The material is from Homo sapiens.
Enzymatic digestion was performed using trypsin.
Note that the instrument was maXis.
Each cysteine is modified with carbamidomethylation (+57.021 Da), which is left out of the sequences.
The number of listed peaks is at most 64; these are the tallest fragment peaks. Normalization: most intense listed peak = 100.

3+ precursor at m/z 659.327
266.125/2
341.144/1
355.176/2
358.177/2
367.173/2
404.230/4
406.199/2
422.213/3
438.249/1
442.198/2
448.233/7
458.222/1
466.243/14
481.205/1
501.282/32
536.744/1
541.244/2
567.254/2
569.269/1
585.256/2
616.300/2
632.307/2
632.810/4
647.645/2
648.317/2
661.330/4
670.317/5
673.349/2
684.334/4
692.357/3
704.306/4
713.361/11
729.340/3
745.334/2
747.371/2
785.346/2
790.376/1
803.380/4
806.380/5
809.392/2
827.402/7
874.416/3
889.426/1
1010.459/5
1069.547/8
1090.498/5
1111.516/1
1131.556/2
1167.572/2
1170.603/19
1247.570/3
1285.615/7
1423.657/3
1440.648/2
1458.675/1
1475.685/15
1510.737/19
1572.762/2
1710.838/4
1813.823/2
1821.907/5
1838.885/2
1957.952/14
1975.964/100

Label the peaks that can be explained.
* 266.13 = b2
* 341.14 = internal PQN(deam)
* 355.18 = internal PWA
* 367.17 = b3
* 404.23 = y3
* 438.25 = a4
* 448.23 = b4-H2O
* 466.24 = b4
* 501.28 = y4
* 567.25 = internal PDPWA
* 616.30 = y5
* 632.31 = b12++
* 673.35 = b6-H2O
* 713.36 = y6
* 729.34 = b14-H2O++
* 806.38 = b7
* 809.39 = y7-H2O
* 827.40 = y7
* 889.43 = b8-H2O
* 1069.55 = y10
* 1131.56 = b11-H2O
* 1170.60 = y11
* 1285.62 = y12
* 1458.68 = b14-NH3
* 1475.69 = b14
* 1510.74 = y14
* 1572.76 = b15
* 1710.84 = y16
* 1821.91 = y17-NH3
* 1838.89 = y17
* 1975.96 = precursor

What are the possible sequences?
{"HQTVPQN(deam)TGGKNPDPWAK": "98%"}

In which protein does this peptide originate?
Serotransferrin (TF, P02787), residues 554 to 571.